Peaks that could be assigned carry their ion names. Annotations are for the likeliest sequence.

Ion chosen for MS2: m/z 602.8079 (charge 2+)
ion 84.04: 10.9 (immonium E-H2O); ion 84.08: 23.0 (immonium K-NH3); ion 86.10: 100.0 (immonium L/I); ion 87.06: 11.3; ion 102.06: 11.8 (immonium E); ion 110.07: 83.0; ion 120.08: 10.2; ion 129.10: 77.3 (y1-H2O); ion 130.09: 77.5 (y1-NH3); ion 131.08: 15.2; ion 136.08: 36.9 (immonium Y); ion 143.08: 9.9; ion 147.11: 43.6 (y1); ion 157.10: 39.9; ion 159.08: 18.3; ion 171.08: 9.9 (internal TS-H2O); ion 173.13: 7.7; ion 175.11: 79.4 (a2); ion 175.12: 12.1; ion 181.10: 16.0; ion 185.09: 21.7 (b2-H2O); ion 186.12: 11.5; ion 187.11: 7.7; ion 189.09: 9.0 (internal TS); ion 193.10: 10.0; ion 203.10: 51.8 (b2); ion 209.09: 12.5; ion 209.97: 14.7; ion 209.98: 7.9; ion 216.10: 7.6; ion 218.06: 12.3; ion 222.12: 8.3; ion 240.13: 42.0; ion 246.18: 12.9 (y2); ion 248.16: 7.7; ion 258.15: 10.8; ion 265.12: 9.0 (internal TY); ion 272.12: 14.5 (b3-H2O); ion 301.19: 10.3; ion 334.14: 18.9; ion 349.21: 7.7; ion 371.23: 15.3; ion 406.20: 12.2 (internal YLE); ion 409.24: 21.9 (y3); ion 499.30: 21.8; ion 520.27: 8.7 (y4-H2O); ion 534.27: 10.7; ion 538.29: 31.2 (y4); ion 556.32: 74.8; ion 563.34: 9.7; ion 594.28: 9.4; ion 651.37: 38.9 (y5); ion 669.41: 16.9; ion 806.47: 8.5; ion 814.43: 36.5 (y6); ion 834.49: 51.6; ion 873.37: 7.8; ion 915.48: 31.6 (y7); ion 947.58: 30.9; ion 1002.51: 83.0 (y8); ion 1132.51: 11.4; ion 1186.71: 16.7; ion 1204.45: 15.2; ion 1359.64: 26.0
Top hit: TTSTYLEYVK
Match confidence: very strong
Mods: none; Calculated monoisotopic mass: 1203.6023 Da; Matched intensity: 54%; From protein: Isopentenyl-diphosphate delta-isomerase (fni, A0A060HHI3); Residues: 33-42; Neutral mass: 1203.601 Da; Order not fixed by the main ion series: none

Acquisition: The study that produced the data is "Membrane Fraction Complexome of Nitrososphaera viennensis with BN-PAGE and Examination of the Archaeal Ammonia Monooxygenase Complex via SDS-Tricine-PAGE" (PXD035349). The sample comes from Nitrososphaera viennensis EN76. The study characterises the membrane protein complexes of the ammonia-oxidizing archaeon Nitrososphaera viennensis to determine the subunit composition of the ammonia monooxygenase (AMO) complex. Membrane proteins from bioreactor-grown cells were separated by blue native PAGE, and gel bands were analysed by proteomics. The main AMO band was further resolved by SDS-Tricine-PAGE, and an AmoC band was digested with trypsin, chymotrypsin or GluC to distinguish AmoC homologs. Cleavage enzyme: trypsin. The spectra were recorded on Q Exactive HF. The software merged each recognised isotope cluster into one peak at charge 1.